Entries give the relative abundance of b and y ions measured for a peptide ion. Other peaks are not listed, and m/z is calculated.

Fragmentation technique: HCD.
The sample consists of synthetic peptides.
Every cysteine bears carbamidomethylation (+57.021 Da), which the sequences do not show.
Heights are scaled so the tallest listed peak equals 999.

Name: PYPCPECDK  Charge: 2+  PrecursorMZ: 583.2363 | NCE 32
147.11(32) (y1);261.12(229) (b2);262.14(15) (y2);324.64(5) (y5^2);404.65(52) (y6^2);422.17(99) (y3);453.18(487) (y7^2);518.21(6) (b4);
534.71(100) (y8^2);551.21(25) (y4);648.27(895) (y5);808.30(193) (y6);905.35(999) (y7);1068.41(59) (y8)

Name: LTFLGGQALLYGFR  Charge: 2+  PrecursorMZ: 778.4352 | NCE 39
175.12(999) (y1);215.14(457) (b2);379.21(101) (y3);542.27(161) (y4);655.36(179) (y5);768.44(106) (y6);839.48(216) (y7);967.54(83) (y8);
1024.56(210) (y9);1081.58(769) (y10);1194.66(193) (y11);1341.73(95) (y12)

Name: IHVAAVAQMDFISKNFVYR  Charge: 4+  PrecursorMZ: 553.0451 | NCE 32
175.12(157) (y1);251.15(256) (b2);296.18(39) (b6^2);331.70(142) (b7^2);338.18(205) (y2);350.22(269) (b3);413.73(59) (y6^2);421.26(234) (b4);
437.25(136) (y3);457.25(222) (y7^2);492.29(960) (b5);513.79(212) (y8^2);584.32(194) (y4);587.32(383) (y9^2);591.36(999) (b6);644.84(493) (y10^2);
662.40(295) (b7);698.36(398) (y5);699.36(180) (y18^3);710.36(863) (y11^2);774.39(193) (y12^2);790.46(157) (b8);809.91(155) (y13^2);826.46(187) (y6);
913.49(748) (y7);1026.57(165) (y8);1173.64(48) (y9);1288.67(39) (y10)